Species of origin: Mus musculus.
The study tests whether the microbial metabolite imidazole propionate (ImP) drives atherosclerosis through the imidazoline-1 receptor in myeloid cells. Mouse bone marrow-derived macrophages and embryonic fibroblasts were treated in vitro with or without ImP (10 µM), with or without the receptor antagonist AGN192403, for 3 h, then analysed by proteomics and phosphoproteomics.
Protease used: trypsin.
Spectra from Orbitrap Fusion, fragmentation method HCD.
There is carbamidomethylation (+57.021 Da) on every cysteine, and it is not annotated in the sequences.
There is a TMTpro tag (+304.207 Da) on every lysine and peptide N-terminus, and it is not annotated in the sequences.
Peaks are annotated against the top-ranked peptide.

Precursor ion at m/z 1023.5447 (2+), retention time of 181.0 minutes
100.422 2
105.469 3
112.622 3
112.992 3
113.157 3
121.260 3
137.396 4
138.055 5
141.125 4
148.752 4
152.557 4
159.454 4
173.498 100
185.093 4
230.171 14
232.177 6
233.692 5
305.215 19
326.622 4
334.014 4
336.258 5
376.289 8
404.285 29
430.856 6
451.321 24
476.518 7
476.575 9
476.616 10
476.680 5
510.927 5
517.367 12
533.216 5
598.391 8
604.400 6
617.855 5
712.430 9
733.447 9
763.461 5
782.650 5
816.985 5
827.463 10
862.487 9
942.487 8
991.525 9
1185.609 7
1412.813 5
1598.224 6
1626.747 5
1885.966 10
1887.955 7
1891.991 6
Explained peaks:
305.215,whole tag
376.289,a1
404.285,b1
451.321,y1
517.367,b2
598.391,y2
604.400,b3
712.430,y3
733.447,b4
827.463,y4
862.487,b5
942.487,y5
991.525,b6
Best hit: VLSEEEIDDNFK
Estimated probability: 0.99
Mods: only the fixed ones; Precursor mass error: -3.2 ppm; Matched intensity: 35%; Bonds covered: 11 of 11; Protein: Calpain-1 catalytic subunit (Capn1, O35350); Residues: 536-547; Precursor neutral mass: 2045.075 Da